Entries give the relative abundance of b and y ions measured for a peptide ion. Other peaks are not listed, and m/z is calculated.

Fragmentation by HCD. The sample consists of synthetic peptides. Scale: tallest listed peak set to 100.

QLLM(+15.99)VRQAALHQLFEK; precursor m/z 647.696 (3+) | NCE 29
147.113 53.1 <y_1>
242.150 21.9 <b_2>
276.155 25.0 <y_2>
355.234 6.2 <b_3>
401.216 37.5 <y_6^2>
423.224 28.1 <y_3>
457.758 9.4 <y_7^2>
493.277 9.4 <y_8^2>
536.308 25.0 <y_4>
639.361 28.1 <b_11^2>
664.366 25.0 <y_5>
670.875 15.6 <y_11^2>
703.390 12.5 <b_12^2>
720.410 25.0 <y_12^2>
757.439 6.2 <b_6>
759.932 6.2 <b_13^2>
793.927 25.0 <y_13^2>
801.425 40.6 <y_6>
850.469 100.0 <y_14^2>
897.988 12.5 <b_15^2>
907.011 25.0 <y_15^2>
914.509 12.5 <y_7>
985.547 12.5 <y_8>
1140.656 6.2 <b_10>

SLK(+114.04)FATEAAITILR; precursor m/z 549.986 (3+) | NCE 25
175.119 6.0 <y_1>
201.123 12.0 <b_2>
251.671 2.0 <y_4^2>
288.203 9.0 <y_2>
308.213 12.0 <y_5^2>
343.732 3.0 <y_6^2>
379.250 2.0 <y_7^2>
381.711 3.0 <b_6^2>
401.287 24.0 <y_3>
443.261 9.0 <b_3>
446.232 10.0 <b_7^2>
481.751 18.0 <b_8^2>
494.295 3.0 <y_9^2>
502.335 100.0 <y_4>
517.269 16.0 <b_9^2>
573.811 6.0 <b_10^2>
590.330 4.0 <b_4>
615.419 71.0 <y_5>
624.335 4.0 <b_11^2>
661.367 10.0 <b_5>
686.456 44.0 <y_6>
724.417 19.0 <y_12^2>
757.493 25.0 <y_7>
886.536 8.0 <y_8>
891.457 14.0 <b_7>
962.494 16.0 <b_8>
1033.531 37.0 <b_9>

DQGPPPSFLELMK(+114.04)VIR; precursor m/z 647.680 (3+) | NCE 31
175.119 9.0 <y_1>
244.093 55.0 <b_2>
288.203 8.0 <y_2>
301.114 19.0 <b_3>
387.271 8.0 <y_3>
437.271 7.0 <y_6^2>
558.334 4.0 <y_8^2>
629.409 17.0 <y_4>
723.911 14.0 <y_11^2>
760.450 27.0 <y_5>
772.437 100.0 <y_12^2>
820.963 70.0 <y_13^2>
826.373 7.0 <b_8>
849.474 80.0 <y_14^2>
873.534 17.0 <y_6>
1002.576 26.0 <y_7>
1115.661 7.0 <y_8>
1446.814 8.0 <y_11>
1543.866 19.0 <y_12>

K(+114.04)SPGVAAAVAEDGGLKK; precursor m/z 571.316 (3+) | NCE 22
147.113 4.0 <y_1>
251.671 1.0 <y_5^2>
275.208 1.0 <y_2>
327.682 2.0 <b_6^2>
330.177 22.0 <b_2>
363.201 10.0 <b_7^2>
398.719 14.0 <b_8^2>
409.224 6.0 <y_8^2>
448.253 8.0 <b_9^2>
458.759 6.0 <y_9^2>
483.772 4.0 <b_10^2>
494.277 5.0 <y_10^2>
502.335 6.0 <y_5>
529.796 3.0 <y_11^2>
548.293 2.0 <b_11^2>
565.314 35.0 <y_12^2>
583.320 4.0 <b_5>
605.807 3.0 <b_12^2>
617.362 6.0 <y_6>
634.318 1.0 <b_13^2>
643.359 1.0 <y_14^2>
654.357 6.0 <b_6>
691.886 100.0 <y_15^2>
719.370 1.0 <b_15^2>
725.394 7.0 <b_7>
735.402 9.0 <y_16^2>
746.404 12.0 <y_7>
783.418 3.0 <b_16^2>
796.431 15.0 <b_8>
817.441 21.0 <y_8>
895.500 2.0 <b_9>
916.510 7.0 <y_9>
987.547 3.0 <y_10>
1058.584 1.0 <y_11>

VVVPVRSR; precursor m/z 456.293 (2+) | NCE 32
175.119 10.0 <y_1>
199.144 100.0 <b_2>
262.151 3.0 <y_2>
298.213 6.0 <b_3>
307.690 70.0 <y_5^2>
357.224 59.0 <y_6^2>
406.759 20.0 <y_7^2>
418.252 1.0 <y_3>
517.320 3.0 <y_4>
614.373 84.0 <y_5>
650.435 2.0 <b_6>
713.442 25.0 <y_6>
737.467 2.0 <b_7>
812.510 5.0 <y_7>

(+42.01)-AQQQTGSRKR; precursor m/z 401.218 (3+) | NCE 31
175.119 21.0 <y_1>
242.114 11.0 <b_2>
302.188 20.0 <y_5^2>
303.214 4.0 <y_2>
352.712 32.0 <y_6^2>
416.741 64.0 <y_7^2>
480.770 100.0 <y_8^2>
544.800 72.0 <y_9^2>
704.416 4.0 <y_6>

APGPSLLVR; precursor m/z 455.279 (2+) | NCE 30
169.097 16.0 <b_2>
175.119 9.0 <y_1>
226.119 7.0 <b_3>
274.187 5.0 <y_2>
342.724 32.0 <y_6^2>
371.235 5.0 <y_7^2>
387.271 19.0 <y_3>
419.761 100.0 <y_8^2>
500.355 14.0 <y_4>
587.388 17.0 <y_5>
684.440 36.0 <y_6>
741.462 92.0 <y_7>
838.515 9.0 <y_8>

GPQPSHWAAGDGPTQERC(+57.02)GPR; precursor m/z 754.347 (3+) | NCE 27
155.081 5.0 <b_2>
283.140 7.0 <b_3>
323.166 5.0 <y_5^2>
579.278 90.0 <y_10^2>
604.284 7.0 <b_6>
645.325 2.0 <y_5>
665.302 3.0 <y_12^2>
700.820 8.0 <y_13^2>
736.339 21.0 <y_14^2>
790.363 5.0 <b_7>
829.379 32.0 <y_15^2>
897.908 11.0 <y_16^2>
932.437 3.0 <b_9>
941.424 9.0 <y_17^2>
989.951 100.0 <y_18^2>
1053.980 10.0 <y_19^2>
1104.486 24.0 <b_11>
1157.548 8.0 <y_10>

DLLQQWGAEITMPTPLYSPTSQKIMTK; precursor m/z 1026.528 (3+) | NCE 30
147.113 11.1 <y_1>
229.118 100.0 <b_2>
248.160 12.2 <y_2>
342.202 57.8 <b_3>
379.201 22.2 <y_3>
470.261 31.1 <b_4>
492.285 13.3 <y_4>
517.289 17.8 <y_9^2>
560.805 15.6 <y_10^2>
598.320 37.8 <b_5>
620.380 5.6 <y_5>
642.337 10.0 <y_11^2>
747.405 85.5 <y_13^2>
784.399 31.1 <b_6>
797.929 8.9 <y_14^2>
835.471 4.4 <y_7>
841.420 10.0 <b_7>
846.455 76.7 <y_15^2>
911.976 24.4 <y_16^2>
912.457 35.5 <b_8>
936.518 3.3 <y_8>
962.500 20.0 <y_17^2>
1019.042 16.7 <y_18^2>
1033.571 63.3 <y_9>
1041.500 10.0 <b_9>
1083.563 10.0 <y_19^2>
1119.081 10.0 <y_20^2>
1120.603 57.8 <y_10>
1147.592 32.2 <y_21^2>
1154.584 4.4 <b_10>
1240.632 31.1 <y_22^2>
1283.666 33.3 <y_11>
1304.661 4.4 <y_23^2>
1368.690 13.3 <y_24^2>
1396.750 4.4 <y_12>
1493.803 47.8 <y_13>
1691.904 48.9 <y_15>

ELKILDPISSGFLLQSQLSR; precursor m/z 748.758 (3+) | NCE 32
175.119 13.0 <y_1>
243.134 2.0 <b_2>
262.151 25.0 <y_2>
359.696 2.0 <y_6^2>
371.229 4.0 <b_3>
375.235 16.0 <y_3>
405.242 6.0 <b_7^2>
416.238 4.0 <y_7^2>
461.784 3.0 <b_8^2>
472.780 2.0 <y_8^2>
484.313 8.0 <b_4>
503.294 19.0 <y_4>
505.300 4.0 <b_9^2>
546.314 2.0 <y_9^2>
577.327 3.0 <b_11^2>
590.326 79.0 <y_5>
597.397 11.0 <b_5>
650.861 6.0 <b_12^2>
707.403 5.0 <b_13^2>
712.424 31.0 <b_6>
718.384 100.0 <y_6>
763.945 1.0 <b_14^2>
766.925 1.0 <y_14^2>
809.477 10.0 <b_7>
831.468 96.0 <y_7>
922.561 12.0 <b_8>
944.552 42.0 <y_8>
1009.593 4.0 <b_9>
1091.621 12.0 <y_9>
1096.625 2.0 <b_10>
1148.642 12.0 <y_10>
1153.646 14.0 <b_11>
1235.674 9.0 <y_11>
1300.715 11.0 <b_12>
1322.706 22.0 <y_12>
1413.799 4.0 <b_13>
1526.883 1.0 <b_14>

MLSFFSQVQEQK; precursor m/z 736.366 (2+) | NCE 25
147.113 11.0 <y_1>
245.132 59.0 <b_2>
275.171 13.0 <y_2>
332.164 28.0 <b_3>
404.214 20.0 <y_3>
479.232 8.0 <b_4>
497.254 9.0 <y_8^2>
532.273 31.0 <y_4>
570.788 5.0 <y_9^2>
614.304 21.0 <y_10^2>
626.301 10.0 <b_5>
631.341 23.0 <y_5>
670.846 8.0 <y_11^2>
713.333 3.0 <b_6>
759.400 17.0 <y_6>
841.391 5.0 <b_7>
846.432 88.0 <y_7>
940.460 10.0 <b_8>
993.500 84.0 <y_8>
1068.518 5.0 <b_9>
1140.568 35.0 <y_9>
1197.561 4.0 <b_10>
1227.600 100.0 <y_10>
1325.620 2.0 <b_11>
1340.684 3.0 <y_11>

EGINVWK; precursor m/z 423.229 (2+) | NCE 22
147.113 39.0 <y_1>
187.071 4.0 <b_2>
273.655 2.0 <y_4^2>
330.197 10.0 <y_5^2>
333.192 100.0 <y_2>
358.708 1.0 <y_6^2>
432.261 45.0 <y_3>
513.267 1.0 <b_5>
546.303 64.0 <y_4>
659.388 8.0 <y_5>
716.409 8.0 <y_6>